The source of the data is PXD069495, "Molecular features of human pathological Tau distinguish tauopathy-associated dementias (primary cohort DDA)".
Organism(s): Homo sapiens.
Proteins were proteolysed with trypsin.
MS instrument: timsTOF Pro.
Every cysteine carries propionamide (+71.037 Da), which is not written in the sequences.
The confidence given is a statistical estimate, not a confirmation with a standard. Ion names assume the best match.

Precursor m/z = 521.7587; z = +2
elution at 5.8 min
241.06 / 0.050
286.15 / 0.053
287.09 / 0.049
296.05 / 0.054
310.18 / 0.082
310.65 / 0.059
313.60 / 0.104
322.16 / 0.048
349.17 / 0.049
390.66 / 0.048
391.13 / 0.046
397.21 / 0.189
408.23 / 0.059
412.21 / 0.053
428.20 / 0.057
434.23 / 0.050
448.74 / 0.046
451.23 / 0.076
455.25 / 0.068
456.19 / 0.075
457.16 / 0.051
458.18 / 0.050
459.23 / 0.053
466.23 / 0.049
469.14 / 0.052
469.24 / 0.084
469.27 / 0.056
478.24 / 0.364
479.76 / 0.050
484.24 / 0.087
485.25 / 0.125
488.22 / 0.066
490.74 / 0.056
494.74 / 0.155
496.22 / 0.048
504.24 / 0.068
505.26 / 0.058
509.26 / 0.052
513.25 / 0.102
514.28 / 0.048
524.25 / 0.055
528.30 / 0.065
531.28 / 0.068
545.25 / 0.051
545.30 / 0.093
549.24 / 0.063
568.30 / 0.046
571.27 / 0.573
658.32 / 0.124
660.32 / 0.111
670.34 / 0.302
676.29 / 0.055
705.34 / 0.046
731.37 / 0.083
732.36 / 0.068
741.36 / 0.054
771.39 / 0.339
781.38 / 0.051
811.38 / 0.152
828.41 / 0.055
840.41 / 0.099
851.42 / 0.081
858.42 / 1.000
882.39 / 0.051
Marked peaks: [(310.18, "y2"), (397.21, "y3"), (484.24, "y4"), (571.27, "y5"), (670.34, "y6"), (771.39, "y7"), (858.42, "y8"), (478.24, "y9++"), (466.23, "y4-H2O"), (840.41, "y8-H2O"), (469.24, "y9-H2O++")]
Possible identities: {"SPSTVSSSYK": 0.99}
Modifications: none
Calculated mass: 1041.4979 Da
Explained intensity: 47%
Cleavage: one end was not made by the enzyme